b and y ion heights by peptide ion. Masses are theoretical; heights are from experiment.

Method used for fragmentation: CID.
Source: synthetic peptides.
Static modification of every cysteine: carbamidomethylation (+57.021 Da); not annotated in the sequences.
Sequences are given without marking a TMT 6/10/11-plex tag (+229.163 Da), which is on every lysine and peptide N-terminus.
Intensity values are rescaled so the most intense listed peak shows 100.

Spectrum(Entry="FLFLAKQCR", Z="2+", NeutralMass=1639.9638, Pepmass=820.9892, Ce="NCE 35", m_z=np.array([335.150, 377.239, 446.255, 463.208, 490.323, 502.797, 576.331, 589.889, 632.873, 637.391, 653.918, 733.933, 750.475, 891.503, 1004.587, 1151.656, 1178.770, 1264.740, 1306.829, 1466.859]), i=np.array([4, 69, 13, 20, 73, 11, 18, 17, 23, 82, 20, 54, 71, 63, 57, 100, 15, 70, 8, 25]), assignment=["y2", "b1", "y5²⁺", "y3", "b2", "y6²⁺", "y7²⁺", "b6²⁺", "y8²⁺", "b3", "b7²⁺", "b8²⁺", "b4", "y5", "y6", "y7", "b6", "y8", "b7", "b8"])

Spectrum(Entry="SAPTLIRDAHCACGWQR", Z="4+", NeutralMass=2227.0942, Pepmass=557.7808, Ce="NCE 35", m_z=np.array([175.119, 303.178, 353.658, 388.239, 431.249, 469.192, 472.872, 485.292, 489.257, 508.271, 537.721, 542.322, 546.278, 548.261, 561.615, 573.240, 577.840, 580.622, 586.340, 614.295, 630.753, 637.974, 642.649, 646.370, 685.335, 699.424, 706.309, 708.804, 726.385, 761.904, 765.346, 777.346, 812.508, 821.888, 870.430, 920.938, 937.377]), i=np.array([2, 3, 3, 3, 14, 15, 2, 44, 6, 22, 6, 56, 28, 8, 1, 25, 20, 2, 4, 2, 2, 2, 2, 100, 5, 3, 38, 5, 4, 8, 4, 23, 1, 3, 2, 2, 13]), assignment=["y1", "y2", "y5²⁺", "b2", "b10³⁺", "y7²⁺", "y11³⁺", "b3", "y3", "b12³⁺", "y8²⁺", "b8²⁺", "y4", "y13³⁺", "b13³⁺", "y9²⁺", "b9²⁺", "b14³⁺", "b4", "y15³⁺", "y10²⁺", "y16³⁺", "b15³⁺", "b10²⁺", "b16³⁺", "b5", "y5", "y11²⁺", "b11²⁺", "b12²⁺", "y12²⁺", "y6", "b6", "y13²⁺", "b14²⁺", "y15²⁺", "y7"])

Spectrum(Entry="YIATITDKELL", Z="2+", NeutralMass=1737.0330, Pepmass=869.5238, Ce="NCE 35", m_z=np.array([393.234, 506.318, 577.355, 678.402, 682.913, 731.486, 747.434, 791.486, 803.976, 846.513, 892.534, 947.561, 1007.561, 1060.645, 1161.693, 1232.730, 1345.814]), i=np.array([34, 30, 26, 23, 15, 78, 73, 22, 100, 13, 8, 37, 65, 19, 29, 43, 27]), assignment=["b1", "b2", "b3", "b4", "b8²⁺", "y4", "b9²⁺", "b5", "b10²⁺", "y5", "b6", "y6", "b7", "y7", "y8", "y9", "y10"])

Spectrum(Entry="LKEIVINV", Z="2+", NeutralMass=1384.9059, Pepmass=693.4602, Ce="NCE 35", m_z=np.array([232.129, 343.254, 345.213, 471.823, 521.357, 522.337, 577.899, 686.408, 829.555, 942.639, 1041.707, 1043.666, 1154.791]), i=np.array([2, 2, 1, 12, 22, 100, 83, 7, 2, 3, 5, 6, 1]), assignment=["y2", "b1", "y3", "b4²⁺", "b5²⁺", "y7²⁺", "b6²⁺", "y6", "b3", "b4", "b5", "y7", "b6"])

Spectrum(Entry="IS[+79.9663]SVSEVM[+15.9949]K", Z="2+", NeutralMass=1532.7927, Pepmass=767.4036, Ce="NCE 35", m_z=np.array([343.254, 376.276, 469.265, 510.253, 512.781, 523.311, 596.280, 597.285, 622.380, 696.353, 751.422, 783.385, 838.454, 912.428, 937.523, 1011.496, 1024.555, 1158.531, 1191.553]), i=np.array([28, 59, 3, 19, 1, 27, 4, 7, 41, 34, 31, 1, 68, 20, 31, 23, 100, 26, 18]), assignment=["b1", "y1", "y6²⁺", "b2", "y7²⁺", "y2", "y8²⁺", "b3", "y3", "b4", "y4", "b5", "y5", "b6", "y6", "b7", "y7", "b8", "y8"])

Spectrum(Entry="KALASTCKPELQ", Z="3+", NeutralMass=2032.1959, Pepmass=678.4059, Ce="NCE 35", m_z=np.array([260.160, 294.218, 329.736, 386.278, 421.797, 422.260, 465.313, 486.256, 502.276, 515.837, 587.428, 595.852, 596.316, 658.465, 771.549, 774.481, 842.586, 843.514, 887.529, 929.618, 944.071, 1003.544, 1030.666, 1104.592, 1190.697, 1191.624, 1262.661]), i=np.array([7, 5, 11, 30, 27, 7, 20, 25, 9, 9, 16, 7, 7, 12, 7, 100, 11, 14, 27, 20, 21, 11, 2, 7, 2, 9, 5]), assignment=["y2", "b1²⁺", "b2²⁺", "b3²⁺", "b4²⁺", "y5²⁺", "b5²⁺", "y4", "y6²⁺", "b6²⁺", "b1", "b7²⁺", "y8²⁺", "b2", "b3", "b8²⁺", "b4", "y5", "b10²⁺", "b5", "b11²⁺", "y6", "b6", "y7", "b7", "y8", "y9"])

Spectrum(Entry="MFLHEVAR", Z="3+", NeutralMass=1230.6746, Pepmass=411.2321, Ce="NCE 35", m_z=np.array([175.119, 246.156, 306.167, 345.224, 361.211, 362.709, 379.715, 436.243, 444.236, 474.267, 493.770, 508.279, 529.289, 611.326, 621.363, 758.422]), i=np.array([7, 5, 57, 42, 3, 3, 65, 1, 30, 100, 8, 26, 5, 18, 89, 1]), assignment=["y1", "y2", "y5²⁺", "y3", "b1", "y6²⁺", "b4²⁺", "y7²⁺", "b5²⁺", "y4", "b6²⁺", "b2", "b7²⁺", "y5", "b3", "b4"])

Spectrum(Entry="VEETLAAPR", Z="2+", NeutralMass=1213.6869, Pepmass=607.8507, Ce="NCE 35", m_z=np.array([175.119, 272.172, 329.239, 343.209, 414.246, 458.281, 527.330, 587.324, 628.378, 688.371, 757.420, 801.456, 872.493, 886.463, 943.530, 1040.583]), i=np.array([4, 13, 24, 6, 11, 35, 11, 54, 51, 29, 48, 36, 69, 69, 100, 16]), assignment=["y1", "y2", "b1", "y3", "y4", "b2", "y5", "b3", "y6", "b4", "y7", "b5", "b6", "y8", "b7", "b8"])

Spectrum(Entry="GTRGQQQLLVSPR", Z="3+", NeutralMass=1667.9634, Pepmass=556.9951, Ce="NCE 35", m_z=np.array([175.119, 272.172, 272.674, 286.182, 287.192, 301.185, 342.724, 359.204, 365.214, 388.239, 429.243, 458.272, 470.782, 493.272, 534.812, 544.340, 549.815, 571.356, 601.362, 606.357, 655.891, 684.440, 691.897, 699.407, 729.421, 747.933, 812.499, 857.479, 940.557, 1098.622, 1125.637, 1211.706]), i=np.array([10, 11, 2, 1, 3, 3, 3, 14, 7, 7, 6, 40, 7, 38, 13, 4, 46, 43, 8, 100, 66, 42, 11, 80, 3, 27, 17, 1, 2, 3, 4, 2]), assignment=["y1", "y2", "b3²⁺", "y5²⁺", "b1", "b4²⁺", "y6²⁺", "y3", "b5²⁺", "b2", "b6²⁺", "y4", "y8²⁺", "b7²⁺", "y9²⁺", "b3", "b8²⁺", "y5", "b4", "b9²⁺", "b10²⁺", "y6", "y12²⁺", "b11²⁺", "b5", "b12²⁺", "y7", "b6", "y8", "b8", "y10", "b9"])

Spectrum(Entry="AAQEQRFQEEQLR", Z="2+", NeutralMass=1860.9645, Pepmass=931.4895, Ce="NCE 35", m_z=np.array([301.207, 372.244, 416.262, 457.256, 500.303, 530.790, 545.304, 553.291, 617.320, 629.346, 659.341, 674.347, 681.842, 723.862, 745.871, 757.404, 781.390, 787.892, 802.405, 844.434, 913.505, 949.474, 1060.574, 1105.575, 1188.632, 1233.633, 1317.675, 1446.718, 1490.735, 1574.776, 1687.860]), i=np.array([3, 1, 5, 1, 7, 2, 10, 2, 3, 13, 6, 4, 4, 4, 4, 6, 7, 13, 6, 29, 100, 8, 3, 3, 3, 9, 22, 8, 1, 4, 9]), assignment=["b1", "b2", "y3", "b6²⁺", "b3", "b7²⁺", "y4", "y8²⁺", "y9²⁺", "b4", "b9²⁺", "y5", "y10²⁺", "b10²⁺", "y11²⁺", "b5", "y12²⁺", "b11²⁺", "y6", "b12²⁺", "b6", "y7", "b7", "y8", "b8", "y9", "b9", "b10", "y11", "b11", "b12"])

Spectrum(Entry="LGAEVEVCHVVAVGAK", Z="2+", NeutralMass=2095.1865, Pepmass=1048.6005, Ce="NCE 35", m_z=np.array([343.254, 376.276, 400.276, 447.313, 471.313, 504.334, 505.321, 585.337, 600.355, 603.403, 612.816, 634.871, 662.350, 674.440, 699.424, 711.884, 747.403, 748.926, 773.508, 796.937, 813.448, 825.448, 828.466, 848.966, 860.966, 872.577, 877.477, 927.535, 1009.636, 1087.566, 1169.666, 1224.624, 1268.735, 1323.693, 1397.777, 1422.761, 1493.798, 1496.846, 1592.867, 1625.888, 1649.888, 1696.925, 1720.925, 1753.947]), i=np.array([6, 49, 7, 40, 10, 71, 9, 2, 42, 36, 11, 2, 10, 52, 29, 10, 16, 2, 54, 4, 2, 6, 100, 28, 6, 28, 16, 54, 35, 29, 47, 38, 55, 55, 44, 44, 40, 27, 47, 5, 16, 4, 31, 14]), assignment=["b1", "y1", "b2", "y2", "b3", "y3", "y8²⁺", "y9²⁺", "b4", "y4", "b9²⁺", "y10²⁺", "b10²⁺", "y5", "b5", "b11²⁺", "b12²⁺", "y12²⁺", "y6", "b13²⁺", "y13²⁺", "b14²⁺", "b6", "y14²⁺", "b15²⁺", "y7", "y15²⁺", "b7", "y8", "b8", "y9", "b9", "y10", "b10", "y11", "b11", "b12", "y12", "b13", "y13", "b14", "y14", "b15", "y15"])

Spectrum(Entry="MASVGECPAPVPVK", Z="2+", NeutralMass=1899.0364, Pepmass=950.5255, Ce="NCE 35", m_z=np.array([361.211, 376.276, 432.248, 475.344, 519.280, 572.397, 613.344, 618.348, 671.465, 675.370, 691.389, 768.518, 770.424, 804.412, 839.555, 964.443, 1061.496, 1096.639, 1132.533, 1225.681, 1229.586, 1282.703, 1328.654, 1381.771, 1468.803, 1524.775, 1539.840]), i=np.array([9, 31, 11, 2, 18, 100, 15, 18, 4, 15, 2, 41, 4, 39, 5, 30, 2, 18, 34, 5, 2, 19, 59, 8, 6, 15, 4]), assignment=["b1", "y1", "b2", "y2", "b3", "y3", "y9²⁺", "b4", "y4", "b5", "y11²⁺", "y5", "y13²⁺", "b6", "y6", "b7", "b8", "y8", "b9", "y9", "b10", "y10", "b11", "y11", "y12", "b13", "y13"])

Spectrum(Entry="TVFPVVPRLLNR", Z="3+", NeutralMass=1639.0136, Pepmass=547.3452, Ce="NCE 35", m_z=np.array([175.119, 289.162, 331.218, 384.746, 402.246, 430.286, 434.280, 483.814, 515.330, 532.340, 563.353, 577.355, 605.875, 619.895, 655.409, 671.431, 674.407, 676.437, 733.458, 768.484, 773.476, 867.552, 872.544, 1063.673]), i=np.array([11, 3, 8, 15, 8, 20, 6, 2, 15, 34, 12, 79, 20, 5, 19, 1, 2, 11, 100, 6, 47, 1, 17, 2]), assignment=["y1", "y2", "b1", "y6²⁺", "y3", "b2", "y7²⁺", "y8²⁺", "y4", "y9²⁺", "b8²⁺", "b3", "y10²⁺", "b9²⁺", "y11²⁺", "y5", "b4", "b10²⁺", "b11²⁺", "y6", "b5", "y7", "b6", "y9"])

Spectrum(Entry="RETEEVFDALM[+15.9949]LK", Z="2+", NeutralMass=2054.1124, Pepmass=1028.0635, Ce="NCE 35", m_z=np.array([376.276, 745.404, 820.516, 874.447, 973.515, 1235.611]), i=np.array([8, 17, 50, 17, 8, 100]), assignment=["y1", "b4", "y5", "b5", "b6", "b8"])